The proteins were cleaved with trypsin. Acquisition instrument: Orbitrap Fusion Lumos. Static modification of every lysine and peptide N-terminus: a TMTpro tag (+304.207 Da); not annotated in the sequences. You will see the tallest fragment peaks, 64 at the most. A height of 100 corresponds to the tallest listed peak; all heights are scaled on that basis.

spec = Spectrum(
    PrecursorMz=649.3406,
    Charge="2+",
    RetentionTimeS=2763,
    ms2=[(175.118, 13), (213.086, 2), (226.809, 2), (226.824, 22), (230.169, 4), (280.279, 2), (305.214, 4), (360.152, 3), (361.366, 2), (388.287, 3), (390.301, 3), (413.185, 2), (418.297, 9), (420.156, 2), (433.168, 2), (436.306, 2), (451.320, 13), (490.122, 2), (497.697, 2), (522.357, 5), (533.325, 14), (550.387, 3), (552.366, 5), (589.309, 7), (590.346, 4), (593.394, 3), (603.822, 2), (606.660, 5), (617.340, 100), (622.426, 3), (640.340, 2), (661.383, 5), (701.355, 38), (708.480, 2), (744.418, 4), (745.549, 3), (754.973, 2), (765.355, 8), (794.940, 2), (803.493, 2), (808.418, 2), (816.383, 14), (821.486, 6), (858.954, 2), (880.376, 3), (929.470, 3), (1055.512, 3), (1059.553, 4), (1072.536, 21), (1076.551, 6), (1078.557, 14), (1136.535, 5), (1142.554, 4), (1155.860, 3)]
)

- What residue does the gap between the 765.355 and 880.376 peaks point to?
  The spacing comes out at 115.021. That corresponds to asparagine (N) with deamidation, residue mass 115.027.

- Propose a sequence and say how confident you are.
  LN(deam)GAM(ox)ISDR
Probability correct: 0.99

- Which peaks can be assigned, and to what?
  175.118: y1, 305.214: cleaved tag, 360.152: y3-17, 390.301: a1, 418.297: b1, 533.325: b2, 590.346: b3, 617.340: p-64^2, 640.340: p-18^2, 661.383: b4, 701.355: y7-64, 744.418: b5-64, 765.355: y7, 808.418: b5, 816.383: y8-64, 880.376: y8

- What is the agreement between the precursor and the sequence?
  Taking 649.3407 as the calculated m/z, the error equals -0.2 ppm.

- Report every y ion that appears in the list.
  y1, y7 and y8.

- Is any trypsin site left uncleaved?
  None.

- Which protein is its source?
  Large ribosomal subunit assembly factor BipA (typA, Q6MRF0), residues 485 to 493.